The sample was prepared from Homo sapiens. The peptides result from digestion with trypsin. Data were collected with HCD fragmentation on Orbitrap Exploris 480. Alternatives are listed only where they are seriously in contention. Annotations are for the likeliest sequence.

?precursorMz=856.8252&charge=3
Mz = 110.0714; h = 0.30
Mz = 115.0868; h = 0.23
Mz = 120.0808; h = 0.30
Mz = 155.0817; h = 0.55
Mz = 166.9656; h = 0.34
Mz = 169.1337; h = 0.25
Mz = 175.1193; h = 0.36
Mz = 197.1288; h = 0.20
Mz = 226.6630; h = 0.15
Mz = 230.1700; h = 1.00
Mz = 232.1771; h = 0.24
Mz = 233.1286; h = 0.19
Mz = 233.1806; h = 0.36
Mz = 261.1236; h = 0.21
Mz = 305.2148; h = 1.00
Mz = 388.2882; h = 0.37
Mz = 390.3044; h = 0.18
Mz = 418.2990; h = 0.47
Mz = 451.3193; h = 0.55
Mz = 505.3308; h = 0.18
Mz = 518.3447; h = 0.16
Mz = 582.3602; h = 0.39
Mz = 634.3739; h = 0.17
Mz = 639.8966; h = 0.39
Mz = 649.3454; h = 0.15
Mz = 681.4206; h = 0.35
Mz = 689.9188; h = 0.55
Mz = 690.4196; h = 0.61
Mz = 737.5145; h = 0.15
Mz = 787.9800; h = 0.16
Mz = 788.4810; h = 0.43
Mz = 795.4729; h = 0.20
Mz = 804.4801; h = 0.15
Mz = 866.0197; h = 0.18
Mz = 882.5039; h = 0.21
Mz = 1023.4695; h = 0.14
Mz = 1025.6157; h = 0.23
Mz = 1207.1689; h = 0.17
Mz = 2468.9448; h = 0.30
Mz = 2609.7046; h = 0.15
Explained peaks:
y1+: 451.32
y2+: 582.36
y4+: 795.47
y5+: 882.50
b1+: 418.30
b2+: 505.33
b3+: 634.37
b5+: 804.48
a1+: 390.30
cleaved tag: 305.21
Peptide: [TMTpro]-LSEGLEGTK[TMTpro]YSNVMK[TMTpro] - secure, 99%
Modified residues: a TMTpro tag on the N-terminus, a TMTpro tag on K9 and a TMTpro tag on K15; Molecular formula: C95[13C]21H193N21[15N]6O34S; Calculated monoisotopic mass: 2567.4451 Da; Intensity explained: 28%; Bonds covered: 8 of 14; Protein: Nondiscriminating glutamyl-tRNA synthetase EARS2, mitochondrial (EARS2, Q5JPH6); Order not fixed by the main ion series: G4-L5, E6-Y10, N12-V13